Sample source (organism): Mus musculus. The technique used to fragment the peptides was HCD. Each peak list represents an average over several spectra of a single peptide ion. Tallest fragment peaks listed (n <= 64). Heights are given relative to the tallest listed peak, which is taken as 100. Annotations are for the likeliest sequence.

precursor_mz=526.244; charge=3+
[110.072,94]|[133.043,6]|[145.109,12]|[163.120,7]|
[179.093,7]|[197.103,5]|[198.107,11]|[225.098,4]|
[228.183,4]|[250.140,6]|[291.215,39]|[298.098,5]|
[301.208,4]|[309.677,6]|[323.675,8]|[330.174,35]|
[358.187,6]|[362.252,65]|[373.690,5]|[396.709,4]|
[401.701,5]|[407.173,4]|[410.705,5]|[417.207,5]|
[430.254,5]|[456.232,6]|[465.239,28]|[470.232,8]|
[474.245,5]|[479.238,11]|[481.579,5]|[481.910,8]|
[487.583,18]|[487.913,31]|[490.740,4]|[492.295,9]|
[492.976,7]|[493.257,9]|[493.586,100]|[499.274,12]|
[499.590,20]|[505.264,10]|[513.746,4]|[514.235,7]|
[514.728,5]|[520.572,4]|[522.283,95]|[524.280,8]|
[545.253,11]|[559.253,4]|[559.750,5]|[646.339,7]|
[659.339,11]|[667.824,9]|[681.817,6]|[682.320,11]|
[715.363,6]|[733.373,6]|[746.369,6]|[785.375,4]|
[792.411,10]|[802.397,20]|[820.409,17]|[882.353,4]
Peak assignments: 291.215 is y1 +K(itraq4) | 362.252 is y2 +A | 522.283 is y3 +C(cam) | 659.339 is y4 +H | 330.174 is y4^2+ | 746.369 is y5 +S | 373.690 is y5^2+ | 417.207 is y6^2+ +S | 490.740 is y7^2+ +F | 301.208 is b1 +(itraq4)-R | 430.254 is b2 +E | 499.274 is b3-H3PO4 | 250.140 is b3-H3PO4^2+ | 646.339 is b4-H3PO4 | 323.675 is b4-H3PO4^2+ | 733.373 is b5-H3PO4 | 407.173 is b5-H2O^2+ | 820.409 is b6-H3PO4 | 410.705 is b6-H3PO4^2+ | 479.238 is b7-H3PO4^2+ | 559.253 is b8-H3PO4^2+ | 493.586 is parent-H3PO4^3+ | 520.572 is parent-NH3^3+ | 197.103 is SH-CO internal | 225.098 is SH internal | 298.098 is HC(cam) internal | 110.072 is Imm-H | 133.043 is Imm-C(cam) | 145.109 is intact tag | 559.750 is b8-H3PO4^2+ isotope
Candidates, best first:
  (itraq4)-RES(ph)FSSHC(cam)AK(itraq4) (99%)
Modified residues: an iTRAQ 4-plex tag on the N-terminus, phosphorylation on S3, carbamidomethylation on C8 and an iTRAQ 4-plex tag on K10; Calculated monoisotopic mass: 1575.7109 Da; Intensity explained: 65%; Cleavages seen: 9 of 9; From protein: SH3 domain-containing protein 19 (Sh3d19, Q91X43); Location: 562-571; Taxon: Mus musculus; Order taken from the database: none